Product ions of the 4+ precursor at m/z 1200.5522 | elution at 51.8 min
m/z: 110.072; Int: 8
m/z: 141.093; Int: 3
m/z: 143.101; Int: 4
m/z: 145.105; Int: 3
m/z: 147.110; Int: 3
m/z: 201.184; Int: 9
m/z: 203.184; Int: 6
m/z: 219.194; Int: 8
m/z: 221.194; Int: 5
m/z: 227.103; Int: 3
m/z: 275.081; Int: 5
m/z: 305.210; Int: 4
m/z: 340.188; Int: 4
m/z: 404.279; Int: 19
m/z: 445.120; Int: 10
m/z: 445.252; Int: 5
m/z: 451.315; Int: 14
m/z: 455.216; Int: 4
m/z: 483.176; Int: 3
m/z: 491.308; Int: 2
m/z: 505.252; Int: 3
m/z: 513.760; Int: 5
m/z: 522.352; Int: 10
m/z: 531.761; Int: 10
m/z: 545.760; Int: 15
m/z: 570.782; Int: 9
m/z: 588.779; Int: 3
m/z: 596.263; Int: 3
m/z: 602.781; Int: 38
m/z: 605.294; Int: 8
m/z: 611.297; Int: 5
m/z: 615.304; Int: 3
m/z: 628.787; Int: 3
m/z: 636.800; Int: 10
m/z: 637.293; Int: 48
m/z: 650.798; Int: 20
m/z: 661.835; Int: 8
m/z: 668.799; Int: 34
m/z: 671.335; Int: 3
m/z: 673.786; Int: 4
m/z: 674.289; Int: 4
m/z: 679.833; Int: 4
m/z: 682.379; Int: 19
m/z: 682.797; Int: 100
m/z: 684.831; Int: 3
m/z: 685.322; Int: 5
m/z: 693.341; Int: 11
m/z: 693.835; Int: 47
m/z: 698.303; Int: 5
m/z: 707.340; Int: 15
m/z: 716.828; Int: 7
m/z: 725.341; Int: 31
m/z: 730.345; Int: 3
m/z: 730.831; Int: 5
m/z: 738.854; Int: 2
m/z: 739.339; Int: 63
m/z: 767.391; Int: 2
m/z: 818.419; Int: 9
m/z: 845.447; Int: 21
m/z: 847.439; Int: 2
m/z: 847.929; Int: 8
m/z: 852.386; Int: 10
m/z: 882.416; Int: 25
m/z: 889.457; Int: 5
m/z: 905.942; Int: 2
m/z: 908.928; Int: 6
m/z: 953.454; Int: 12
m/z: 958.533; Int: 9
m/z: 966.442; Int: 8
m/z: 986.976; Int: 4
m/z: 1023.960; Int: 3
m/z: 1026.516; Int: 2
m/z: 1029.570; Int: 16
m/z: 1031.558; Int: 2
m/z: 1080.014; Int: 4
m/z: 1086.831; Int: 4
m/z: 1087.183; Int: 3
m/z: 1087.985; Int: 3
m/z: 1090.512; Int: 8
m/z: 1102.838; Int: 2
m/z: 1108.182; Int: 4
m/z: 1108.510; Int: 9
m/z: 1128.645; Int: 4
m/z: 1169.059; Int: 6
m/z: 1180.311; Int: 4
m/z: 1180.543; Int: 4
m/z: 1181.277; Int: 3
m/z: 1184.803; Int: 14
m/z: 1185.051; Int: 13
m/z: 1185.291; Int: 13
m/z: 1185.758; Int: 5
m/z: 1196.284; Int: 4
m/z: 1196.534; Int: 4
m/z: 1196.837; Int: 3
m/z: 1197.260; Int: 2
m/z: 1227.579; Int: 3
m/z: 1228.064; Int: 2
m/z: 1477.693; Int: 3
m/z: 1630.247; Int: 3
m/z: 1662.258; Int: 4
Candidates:
  [+304.2054]-VSM[+15.9949]EDAHNC[+57.0215]IPELDNETAM[+15.9949]FSVYDGHGGEEVALYC[+57.0215]AK[+304.2054]: 0.99
Formula: C190[13C]14H312N52[15N]2O71S4
Theoretical neutral mass: 4798.1757 Da
Mass error: +0.8 ppm
Residues the ladder does not order: M3-E4, P11-E12, N15-E16, T17-F20, S21-V22, Y23-D24, G25-E30
Assignments: 110.072 immonium H, 227.103 internal PE, 275.081 internal NC[+57.0215], 305.210 cleaved tag, 340.188 internal IPE, 404.279 b1+, 451.315 y1+, 455.216 internal PELD, 483.176 internal AHNC[+57.0215], 491.308 b2+, 522.352 y2+, 545.760 b7++, 602.781 b8++, 673.786 b9-H2O++, 674.289 b9-NH3++, 682.379 y3+, 682.797 b9++, 698.303 internal PELDNE, 730.831 b10-NH3++, 739.339 b10++, 767.391 b4+, 818.419 b5-CH4SO+, 845.447 y4+, 847.929 y13++, 852.386 b12++, 882.416 b5+, 889.457 b6-CH4SO+, 908.928 b13++, 953.454 b6+, 958.533 y5+, 966.442 b14++, 986.976 y15++, 1026.516 b7-CH4SO+, 1029.570 y6+, 1080.014 y17++, 1087.985 b16++, 1090.512 b7+, 1108.182 y27+++, 1108.510 y27+++ M+1, 1128.645 y7+, 1196.284 parent-NH3++++, 1196.534 parent-NH3++++ M+1

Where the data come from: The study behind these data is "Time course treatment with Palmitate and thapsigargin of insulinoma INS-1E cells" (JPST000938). The sample is from Rattus rattus. Proteins were proteolysed with trypsin. The instrument was LTQ Orbitrap Velos, and the fragmentation method was HCD.